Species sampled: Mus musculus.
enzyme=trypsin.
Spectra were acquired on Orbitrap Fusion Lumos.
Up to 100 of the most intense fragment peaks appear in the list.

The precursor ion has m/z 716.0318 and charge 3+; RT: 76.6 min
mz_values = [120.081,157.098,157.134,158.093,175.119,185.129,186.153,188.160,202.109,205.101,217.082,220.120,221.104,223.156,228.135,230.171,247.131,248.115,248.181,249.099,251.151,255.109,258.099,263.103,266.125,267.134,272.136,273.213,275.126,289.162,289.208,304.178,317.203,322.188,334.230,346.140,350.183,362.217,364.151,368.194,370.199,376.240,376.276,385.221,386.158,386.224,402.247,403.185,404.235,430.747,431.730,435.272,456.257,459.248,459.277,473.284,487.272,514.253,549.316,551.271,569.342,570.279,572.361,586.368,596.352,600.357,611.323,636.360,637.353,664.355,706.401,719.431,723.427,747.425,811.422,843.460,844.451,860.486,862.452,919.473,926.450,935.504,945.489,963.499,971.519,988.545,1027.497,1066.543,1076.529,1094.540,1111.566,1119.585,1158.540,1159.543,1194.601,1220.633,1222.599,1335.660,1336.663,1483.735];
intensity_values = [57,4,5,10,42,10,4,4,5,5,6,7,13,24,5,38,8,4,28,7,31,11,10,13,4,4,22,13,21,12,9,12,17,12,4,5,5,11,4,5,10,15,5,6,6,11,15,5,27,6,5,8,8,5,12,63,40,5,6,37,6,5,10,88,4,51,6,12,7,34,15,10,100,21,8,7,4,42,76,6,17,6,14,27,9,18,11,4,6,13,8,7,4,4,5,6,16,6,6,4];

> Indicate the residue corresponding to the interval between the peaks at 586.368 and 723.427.
A residue mass of 137.059, that of histidine (H), matches the observed gap of 137.059.

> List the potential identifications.
(tmt)-SSM(ox)LFDTMQHHLALNR (confidence 99%)

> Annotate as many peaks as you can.
723.427 -> y6 | 586.368 -> y5 | 862.452 -> b6-64 | 473.284 -> y4 | 120.081 -> F immonium | 600.357 -> b4-64 | 860.486 -> y7 | 175.119 -> y1 | 487.272 -> b3-64 | 230.171 -> tag ion | 551.271 -> b3 | 664.355 -> b4 | 251.151 -> internal HL | 963.499 -> b7-64 | 404.235 -> b2 | 223.156 -> internal HL-28 | 272.136 -> y2-17 | 747.425 -> b5-64 | 275.126 -> internal HH | 988.545 -> y8 | 926.450 -> b6 | 317.203 -> b1 | 1222.599 -> b9-64 | 706.401 -> y6-17 | 376.240 -> a2 | 402.247 -> y3 | 263.103 -> internal FD | 1094.540 -> b8-64 | 289.162 -> y2 | 322.188 -> internal HLA | 636.360 -> a4 | 362.217 -> y6(2+) | 1027.497 -> b7 | 386.224 -> b2-18 | 158.093 -> y1-17 | 185.129 -> internal LA | 971.519 -> y8-17 | 289.208 -> a1 | 435.272 -> internal HLAL | 456.257 -> y4-17 | 247.131 -> internal HH-28 | 811.422 -> b5 | 843.460 -> y7-17 | 1119.585 -> y9 | 1336.663 -> y11+i | 385.221 -> y3-17 | 430.747 -> y7(2+) | 1335.660 -> y11 | 569.342 -> y5-17 | 1220.633 -> y10 | 217.082 -> internal DT | 157.134 -> internal LA-28 | 346.140 -> internal FDT-18 | 228.135 -> internal LN | 459.248 -> internal HHLA | 403.185 -> internal QHH | 1159.543 -> b8+i | 266.125 -> internal QH | 364.151 -> internal FDT | 1158.540 -> b8